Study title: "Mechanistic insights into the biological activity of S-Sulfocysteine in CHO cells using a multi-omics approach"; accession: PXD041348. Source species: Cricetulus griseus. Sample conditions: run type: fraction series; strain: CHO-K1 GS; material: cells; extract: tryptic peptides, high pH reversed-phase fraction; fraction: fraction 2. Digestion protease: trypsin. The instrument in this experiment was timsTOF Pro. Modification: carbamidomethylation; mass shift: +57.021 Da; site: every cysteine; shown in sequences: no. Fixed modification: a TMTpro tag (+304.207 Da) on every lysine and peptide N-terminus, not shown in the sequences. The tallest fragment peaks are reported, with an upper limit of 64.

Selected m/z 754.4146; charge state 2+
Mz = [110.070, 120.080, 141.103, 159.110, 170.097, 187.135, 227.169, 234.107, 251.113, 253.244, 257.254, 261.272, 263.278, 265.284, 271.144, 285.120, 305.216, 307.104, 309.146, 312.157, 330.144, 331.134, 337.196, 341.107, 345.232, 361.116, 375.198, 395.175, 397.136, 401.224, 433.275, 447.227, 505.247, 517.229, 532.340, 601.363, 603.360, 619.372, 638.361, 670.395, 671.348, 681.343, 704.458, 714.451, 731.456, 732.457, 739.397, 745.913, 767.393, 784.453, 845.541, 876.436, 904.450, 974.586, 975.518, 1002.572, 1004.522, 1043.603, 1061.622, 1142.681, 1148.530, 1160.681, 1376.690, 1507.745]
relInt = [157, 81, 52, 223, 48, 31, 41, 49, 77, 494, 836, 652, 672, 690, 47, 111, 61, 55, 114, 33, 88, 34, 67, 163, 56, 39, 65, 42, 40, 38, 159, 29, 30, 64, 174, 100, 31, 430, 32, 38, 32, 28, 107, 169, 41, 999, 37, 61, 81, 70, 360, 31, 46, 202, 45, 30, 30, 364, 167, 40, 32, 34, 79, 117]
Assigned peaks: 234.107 [y_2]; 447.227 [y_4]; 433.275 [b_1]; 532.340 [b_2]; 619.372 [b_3]; 732.457 [b_4]; 845.541 [b_5]; 974.586 [b_6]; 1061.622 [b_7]; 1160.681 [b_8]; 330.144 [y_3-18]; 517.229 [y_5-17]; 601.363 [b_3-18]; 714.451 [b_4-18]; 1043.603 [b_7-18]; 1142.681 [b_8-18]; 704.458 [a_4]; 745.913 [p-17^2]; 305.216 [tag ion]
ID: QVSILESVNTN (prob. 99%)
PTMs: only the fixed ones
Formula: C58[13C]7H111N15[15N]2O23
Backbone bonds with an ion: 9 of 10
Protein match: E3 UFM1-protein ligase 1 (Ufl1, A0A8C2LM00)
Species: Cricetulus griseus
Measured neutral mass: 1506.815 Da
Specificity: one end was not made by the enzyme